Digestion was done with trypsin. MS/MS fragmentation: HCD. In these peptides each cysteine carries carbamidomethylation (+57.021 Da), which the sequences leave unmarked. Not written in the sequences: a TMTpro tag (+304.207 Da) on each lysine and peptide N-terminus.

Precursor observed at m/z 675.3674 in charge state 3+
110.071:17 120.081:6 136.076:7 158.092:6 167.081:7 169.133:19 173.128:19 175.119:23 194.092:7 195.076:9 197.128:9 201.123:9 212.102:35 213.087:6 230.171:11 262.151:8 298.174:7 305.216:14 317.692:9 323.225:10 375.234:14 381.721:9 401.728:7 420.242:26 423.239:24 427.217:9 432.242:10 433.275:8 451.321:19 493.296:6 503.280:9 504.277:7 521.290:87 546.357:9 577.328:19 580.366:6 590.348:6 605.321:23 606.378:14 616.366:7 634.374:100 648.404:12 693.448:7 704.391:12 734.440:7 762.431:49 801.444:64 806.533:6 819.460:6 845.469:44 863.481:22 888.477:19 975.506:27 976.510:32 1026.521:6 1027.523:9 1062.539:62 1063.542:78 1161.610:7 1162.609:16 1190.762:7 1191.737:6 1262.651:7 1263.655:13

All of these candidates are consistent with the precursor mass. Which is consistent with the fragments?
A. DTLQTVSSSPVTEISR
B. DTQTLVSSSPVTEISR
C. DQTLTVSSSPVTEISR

Best fit: A
In terms of matched b and y ions, the counts are 17 for A, 14 for B and 15 for C.

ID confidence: 0.99
Annotation: 175.119 y1; 262.151 y2; 375.234 y3; 504.277 y4; 605.321 y5; 704.391 y6; 801.444 y7; 888.477 y8; 975.506 y9; 1062.539 y10; 1161.610 y11; 1262.651 y12; 420.242 b1; 521.290 b2; 634.374 b3; 762.431 b4; 863.481 b5; 158.092 y1-NH3; 503.280 b2-H2O; 616.366 b3-H2O; 845.469 b5-H2O; 493.296 a2; 606.378 a3; 734.440 a4; 169.133 internal-PV-CO; 173.128 internal-TV-CO; 197.128 internal-PV; 201.123 internal-TV; 298.174 internal-PVT; 427.217 internal-PVTE; 305.216 cleaved tag; 976.510 y9 isotope; 1063.542 y10 isotope